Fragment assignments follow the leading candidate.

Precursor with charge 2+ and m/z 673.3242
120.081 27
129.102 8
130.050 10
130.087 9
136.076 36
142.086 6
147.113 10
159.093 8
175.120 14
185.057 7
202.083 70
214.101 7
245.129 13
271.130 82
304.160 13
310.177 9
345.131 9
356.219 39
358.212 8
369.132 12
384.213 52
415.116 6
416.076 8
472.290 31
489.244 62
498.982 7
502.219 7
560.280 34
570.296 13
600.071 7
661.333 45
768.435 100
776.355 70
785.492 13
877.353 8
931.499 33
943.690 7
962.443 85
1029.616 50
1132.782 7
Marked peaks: 175.120 is y1, 304.160 is y2, 489.244 is y4, 560.280 is y5, 661.333 is y6, 776.355 is y7, 962.443 is y8, 570.296 is b4, 129.102 is a1, 159.093 is imm W
Proposed sequence: [+43.0058]-LQVWDTAGQER (confidence 90%)
Formula: C57H88N18O20; Mass error: -6.2 ppm; Intensity explained: 34%; Residues the ladder does not order: L1-V3, G8-Q9

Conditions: In terms of species, the sample is from Homo sapiens. The proteins had been digested by trypsin. Fragmentation mode: HCD.